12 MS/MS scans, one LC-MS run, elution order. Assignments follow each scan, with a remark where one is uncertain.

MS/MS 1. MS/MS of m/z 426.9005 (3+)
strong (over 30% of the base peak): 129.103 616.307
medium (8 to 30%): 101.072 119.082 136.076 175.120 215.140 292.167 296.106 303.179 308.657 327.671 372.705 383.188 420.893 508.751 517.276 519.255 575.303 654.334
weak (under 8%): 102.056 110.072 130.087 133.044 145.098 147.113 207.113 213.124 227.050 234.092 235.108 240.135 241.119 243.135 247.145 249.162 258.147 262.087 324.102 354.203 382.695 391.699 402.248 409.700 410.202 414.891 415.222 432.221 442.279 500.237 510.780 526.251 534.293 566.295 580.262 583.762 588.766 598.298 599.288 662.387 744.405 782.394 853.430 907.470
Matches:
#1 KEIYKPSEQR selected as M+1 99%
Explained intensity: 53%
Peak identities: 175.120 y1; 303.179 y2; 432.221 y3; 519.255 y4; 616.307 y5; 308.657 y5(2+); 744.405 y6; 372.705 y6(2+); 907.470 y7; 510.780 y8(2+); 575.303 y9(2+); 258.147 b2; 534.293 b4; 662.387 b5; 598.298 y5-H2O; 599.288 y5-NH3; 566.295 y9-H2O(2+); 240.135 b2-H2O; 241.119 b2-NH3; 354.203 b3-NH3; 517.276 b4-NH3; 415.222 b7-NH3(2+); 420.893 precursor-NH3(3+); 215.140 int. EI-CO; 243.135 int. EI; 292.167 int. YK; 101.072 immonium Q; 102.056 immonium E; 136.076 immonium Y

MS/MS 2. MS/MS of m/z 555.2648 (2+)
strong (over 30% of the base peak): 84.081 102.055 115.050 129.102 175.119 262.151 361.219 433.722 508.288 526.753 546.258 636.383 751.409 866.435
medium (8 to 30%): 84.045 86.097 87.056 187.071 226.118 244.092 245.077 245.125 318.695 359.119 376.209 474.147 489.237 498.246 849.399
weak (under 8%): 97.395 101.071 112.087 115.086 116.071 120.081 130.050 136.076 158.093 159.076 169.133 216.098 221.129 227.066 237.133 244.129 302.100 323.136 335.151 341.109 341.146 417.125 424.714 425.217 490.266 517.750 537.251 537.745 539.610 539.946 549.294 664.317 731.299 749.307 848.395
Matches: unidentified

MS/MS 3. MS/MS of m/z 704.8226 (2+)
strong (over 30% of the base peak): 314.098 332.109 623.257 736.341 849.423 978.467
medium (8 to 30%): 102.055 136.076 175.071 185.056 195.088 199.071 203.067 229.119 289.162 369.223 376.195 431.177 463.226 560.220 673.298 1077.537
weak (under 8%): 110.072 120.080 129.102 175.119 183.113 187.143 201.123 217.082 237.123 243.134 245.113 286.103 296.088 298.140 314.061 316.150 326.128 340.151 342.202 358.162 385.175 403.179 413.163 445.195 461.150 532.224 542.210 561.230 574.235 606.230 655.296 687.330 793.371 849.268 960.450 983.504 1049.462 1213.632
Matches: not identified

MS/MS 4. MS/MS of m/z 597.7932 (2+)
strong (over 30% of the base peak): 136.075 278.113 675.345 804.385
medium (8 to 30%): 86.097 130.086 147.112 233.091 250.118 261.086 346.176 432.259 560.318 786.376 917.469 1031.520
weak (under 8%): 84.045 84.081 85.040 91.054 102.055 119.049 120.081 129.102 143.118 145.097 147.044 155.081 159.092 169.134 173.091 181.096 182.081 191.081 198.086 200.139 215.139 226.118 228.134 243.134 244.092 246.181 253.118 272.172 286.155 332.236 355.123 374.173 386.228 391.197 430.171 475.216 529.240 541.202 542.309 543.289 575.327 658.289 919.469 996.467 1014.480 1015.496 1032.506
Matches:
#1 YNIEN(+0.98)QWVK 99%
Explained intensity: 82%
Peak identities: 147.112 y1; 246.181 y2; 432.259 y3; 560.318 y4; 675.345 y5; 804.385 y6; 917.469 y7; 1031.520 y8; 278.113 b2; 391.197 b3; 129.102 y1-H2O; 130.086 y1-NH3; 542.309 y4-H2O; 543.289 y4-NH3; 786.376 y6-H2O; 1014.480 y8-NH3; 261.086 b2-NH3; 374.173 b3-NH3; 250.118 a2; 200.139 int. NI-CO; 215.139 int. IE-CO; 228.134 int. NI; 243.134 int. IE; 244.092 int. N(+0.98)Q; 286.155 int. WV; 430.171 int. N(+0.98)QW; 529.240 int. N(+0.98)QWV; 84.045 immonium E-H2O; 84.081 immonium K-NH3; 86.097 immonium L/I; 102.055 immonium E; 136.075 immonium Y; 159.092 immonium W

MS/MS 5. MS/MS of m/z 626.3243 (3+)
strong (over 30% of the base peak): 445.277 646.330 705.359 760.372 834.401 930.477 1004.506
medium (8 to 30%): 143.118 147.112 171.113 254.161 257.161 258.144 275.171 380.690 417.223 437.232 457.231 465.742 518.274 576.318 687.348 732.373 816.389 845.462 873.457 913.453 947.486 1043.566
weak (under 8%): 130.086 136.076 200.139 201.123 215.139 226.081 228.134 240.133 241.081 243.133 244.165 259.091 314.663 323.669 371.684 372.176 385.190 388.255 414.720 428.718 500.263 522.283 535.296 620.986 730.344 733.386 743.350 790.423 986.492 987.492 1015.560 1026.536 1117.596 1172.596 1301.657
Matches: not identified

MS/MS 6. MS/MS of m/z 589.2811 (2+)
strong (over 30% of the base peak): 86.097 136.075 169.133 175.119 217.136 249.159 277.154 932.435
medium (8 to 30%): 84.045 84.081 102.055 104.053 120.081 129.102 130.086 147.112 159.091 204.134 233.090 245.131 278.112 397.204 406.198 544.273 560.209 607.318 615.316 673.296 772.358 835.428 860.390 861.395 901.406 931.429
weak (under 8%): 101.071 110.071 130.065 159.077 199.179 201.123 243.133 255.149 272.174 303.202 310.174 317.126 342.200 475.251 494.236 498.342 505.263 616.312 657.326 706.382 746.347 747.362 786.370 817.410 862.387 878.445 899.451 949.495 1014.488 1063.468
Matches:
#1 LMANMAFSYK selected as M+2 90%
Explained intensity: 48%
Peak identities: 147.112 y1; 310.174 y2; 397.204 y3; 544.273 y4; 615.316 y5; 746.347 y6; 860.390 y7; 931.429 y8; 245.131 b2; 129.102 y1-H2O; 130.086 y1-NH3; 217.136 a2; 317.126 int. MAN; 84.081 immonium K-NH3; 86.097 immonium L/I; 104.053 immonium M; 120.081 immonium F; 136.075 immonium Y; 861.395 y7 iso1; 932.435 y8 iso1

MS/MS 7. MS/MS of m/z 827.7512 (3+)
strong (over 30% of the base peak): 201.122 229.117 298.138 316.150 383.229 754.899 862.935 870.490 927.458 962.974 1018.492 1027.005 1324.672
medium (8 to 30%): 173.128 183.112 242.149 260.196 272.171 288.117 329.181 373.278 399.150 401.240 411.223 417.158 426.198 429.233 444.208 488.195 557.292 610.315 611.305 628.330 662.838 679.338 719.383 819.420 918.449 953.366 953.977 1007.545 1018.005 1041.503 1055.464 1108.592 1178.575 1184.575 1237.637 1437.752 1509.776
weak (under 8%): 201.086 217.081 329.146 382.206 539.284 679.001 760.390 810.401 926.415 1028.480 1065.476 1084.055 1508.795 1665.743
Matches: none found

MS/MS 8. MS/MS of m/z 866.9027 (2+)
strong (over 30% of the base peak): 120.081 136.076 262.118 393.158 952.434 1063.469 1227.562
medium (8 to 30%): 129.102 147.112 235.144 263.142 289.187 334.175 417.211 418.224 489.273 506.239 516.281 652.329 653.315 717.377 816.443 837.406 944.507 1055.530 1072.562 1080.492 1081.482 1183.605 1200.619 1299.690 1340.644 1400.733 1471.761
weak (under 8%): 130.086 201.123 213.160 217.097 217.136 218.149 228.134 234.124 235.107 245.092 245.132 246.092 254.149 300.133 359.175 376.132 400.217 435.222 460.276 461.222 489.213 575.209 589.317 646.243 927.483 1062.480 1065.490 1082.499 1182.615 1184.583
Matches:
#1 FNMLFQN(+0.98)GQYAEAAK 99%
Explained intensity: 65%
Peak identities: 147.112 y1; 218.149 y2; 289.187 y3; 418.224 y4; 652.329 y6; 837.406 y8; 952.434 y9; 1080.492 y10; 1227.562 y11; 1340.644 y12; 262.118 b2; 393.158 b3; 506.239 b4; 653.315 b5; 1081.482 b9; 129.102 y1-H2O; 130.086 y1-NH3; 201.123 y2-NH3; 400.217 y4-H2O; 1062.480 y10-H2O; 245.092 b2-NH3; 376.132 b3-NH3; 489.213 b4-NH3; 1063.469 b9-H2O; 234.124 a2; 217.136 int. ML-CO; 235.107 int. YA; 245.132 int. ML; 246.092 int. NM; 359.175 int. NML; 120.081 immonium F; 136.076 immonium Y

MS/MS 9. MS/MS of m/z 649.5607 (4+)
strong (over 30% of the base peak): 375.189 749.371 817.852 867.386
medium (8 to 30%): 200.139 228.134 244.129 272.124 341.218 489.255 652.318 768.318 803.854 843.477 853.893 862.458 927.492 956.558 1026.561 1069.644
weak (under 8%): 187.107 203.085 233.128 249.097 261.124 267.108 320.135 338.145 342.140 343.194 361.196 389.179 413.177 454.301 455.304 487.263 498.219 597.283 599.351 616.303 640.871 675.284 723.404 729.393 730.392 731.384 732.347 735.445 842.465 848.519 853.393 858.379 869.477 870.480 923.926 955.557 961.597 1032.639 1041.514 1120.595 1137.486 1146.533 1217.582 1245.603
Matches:
#1 GGDGMAGFAVHHPN(+0.98)GEVVLPYQWR 80%
Peak identities: 361.196 y2; 489.255 y3; 652.318 y4; 749.371 y5; 375.189 y5(2+); 862.458 y6; 1137.486 b12; 675.284 b14(2+); 768.318 b16(2+); 817.852 b17(2+); 867.386 b18(2+); 923.926 b19(2+); 732.347 y5-NH3; 858.379 b18-H2O(2+); 203.085 int. MA; 233.128 int. PY-CO; 261.124 int. PY; 389.179 int. PYQ; 498.219 int. PN(+0.98)GEV; 597.283 int. PN(+0.98)GEVV

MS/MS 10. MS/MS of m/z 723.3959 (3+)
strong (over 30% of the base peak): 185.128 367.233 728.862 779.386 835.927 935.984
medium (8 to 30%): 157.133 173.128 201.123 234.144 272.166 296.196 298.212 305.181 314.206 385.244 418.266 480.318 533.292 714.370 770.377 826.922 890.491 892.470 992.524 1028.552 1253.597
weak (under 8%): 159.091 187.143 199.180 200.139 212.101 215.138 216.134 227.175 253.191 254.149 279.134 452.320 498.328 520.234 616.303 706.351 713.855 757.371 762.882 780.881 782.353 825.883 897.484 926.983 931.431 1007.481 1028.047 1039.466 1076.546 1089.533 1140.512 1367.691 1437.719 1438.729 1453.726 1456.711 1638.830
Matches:
#1 LALSIITPNRPQCLDDLASK 99%
Explained intensity: 83%
Peak identities: 234.144 y2; 305.181 y3; 418.266 y4; 533.292 y5; 1456.711 y13; 728.862 y13(2+); 779.386 y14(2+); 835.927 y15(2+); 892.470 y16(2+); 935.984 y17(2+); 992.524 y18(2+); 1028.047 y19(2+); 185.128 b2; 298.212 b3; 385.244 b4; 498.328 b5; 216.134 y2-H2O; 201.123 y4-NH3(2+); 770.377 y14-H2O(2+); 826.922 y15-H2O(2+); 926.983 y17-H2O(2+); 367.233 b4-H2O; 480.318 b5-H2O; 157.133 a2; 187.143 int. IT-CO; 199.180 int. II-CO; 212.101 int. PN; 215.138 int. IT; 227.175 int. II; 296.196 int. LSI-H2O; 314.206 int. LSI; 1028.552 y19(2+) iso1

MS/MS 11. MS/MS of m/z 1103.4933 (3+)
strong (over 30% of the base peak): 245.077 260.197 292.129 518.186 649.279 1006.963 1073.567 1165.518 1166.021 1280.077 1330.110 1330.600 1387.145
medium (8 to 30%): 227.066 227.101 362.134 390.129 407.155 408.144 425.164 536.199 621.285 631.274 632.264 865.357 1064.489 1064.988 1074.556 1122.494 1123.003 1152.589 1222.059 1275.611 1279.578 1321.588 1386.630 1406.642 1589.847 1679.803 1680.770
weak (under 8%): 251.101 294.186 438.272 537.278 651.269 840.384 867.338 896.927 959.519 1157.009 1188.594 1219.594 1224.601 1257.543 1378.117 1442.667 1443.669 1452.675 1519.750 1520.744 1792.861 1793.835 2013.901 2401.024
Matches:
#1 EDYQLTDISDDGYLC(+57.02)LMSDNGELREDLK selected as M+1 99%
Explained intensity: 71%
Peak identities: 260.197 y2; 959.519 y8; 1073.567 y9; 537.278 y9(2+); 1188.594 y10; 1275.611 y11; 1406.642 y12; 1519.750 y13; 1679.803 y14; 840.384 y14(2+); 1792.861 y15; 896.927 y15(2+); 1006.963 y17(2+); 1064.489 y18(2+); 1165.518 y20(2+); 1222.059 y21(2+); 1279.578 y22(2+); 1330.110 y23(2+); 1386.630 y24(2+); 245.077 b2; 408.144 b3; 536.199 b4; 649.279 b5; 865.357 b7; 1157.009 y20-NH3(2+); 1321.588 y23-NH3(2+); 1378.117 y24-NH3(2+); 227.066 b2-H2O; 390.129 b3-H2O; 518.186 b4-H2O; 631.274 b5-H2O; 632.264 b5-NH3; 621.285 a5; 292.129 int. YQ; 407.155 int. DYQ; 1064.988 y18(2+) iso1; 1166.021 y20(2+) iso1; 1280.077 y22(2+) iso1; 1520.744 y13 iso1

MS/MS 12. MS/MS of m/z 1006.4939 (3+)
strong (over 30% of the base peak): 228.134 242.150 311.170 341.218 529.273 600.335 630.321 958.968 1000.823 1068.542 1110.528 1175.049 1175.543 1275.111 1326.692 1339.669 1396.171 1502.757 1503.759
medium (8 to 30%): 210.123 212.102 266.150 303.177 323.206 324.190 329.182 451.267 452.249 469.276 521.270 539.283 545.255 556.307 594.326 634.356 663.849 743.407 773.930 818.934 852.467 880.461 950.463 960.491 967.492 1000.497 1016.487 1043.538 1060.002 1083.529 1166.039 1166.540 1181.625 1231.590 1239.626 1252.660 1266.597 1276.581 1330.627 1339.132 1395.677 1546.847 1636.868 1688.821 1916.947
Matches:
#1 QVLQSLE(+14.02)SSDPMWYSALTSHLTPEQR 40%
#2 QVLQSLESSD(+14.02)PMWYSALTSHLTPEQR 20%
Peak identities, taking the likeliest candidate: 303.177 y2; 529.273 y4; 630.321 y5; 743.407 y6; 880.461 y7; 967.492 y8; 1068.542 y9; 1181.625 y10; 1252.660 y11; 1502.757 y13; 1688.821 y14; 1916.947 y16; 958.968 y16(2+); 1016.487 y17(2+); 1060.002 y18(2+); 1175.049 y20(2+); 1231.590 y21(2+); 1275.111 y22(2+); 1339.132 y23(2+); 1395.677 y24(2+); 228.134 b2; 341.218 b3; 469.276 b4; 556.307 b5; 950.463 y8-NH3; 1166.039 y20-H2O(2+); 1166.540 y20-NH3(2+); 1266.597 y22-NH3(2+); 1330.627 y23-NH3(2+); 210.123 b2-H2O; 323.206 b3-H2O; 324.190 b3-NH3; 451.267 b4-H2O; 452.249 b4-NH3; 539.283 b5-NH3; 1083.529 b10-H2O; 1000.497 precursor-H2O(3+); 1000.823 precursor-NH3(3+); 242.150 int. LQ; 311.170 int. LQS-H2O; 329.182 int. LQS; 1175.543 y20(2+) iso1; 1396.171 y24(2+) iso1; 1503.759 y13 iso1

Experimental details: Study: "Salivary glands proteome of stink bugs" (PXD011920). The sample: material: salivary glands (mature females); extract: soluble protein, trypsin digest. The protease used was trypsin. Measurements were performed with Q Exactive Plus as the instrument.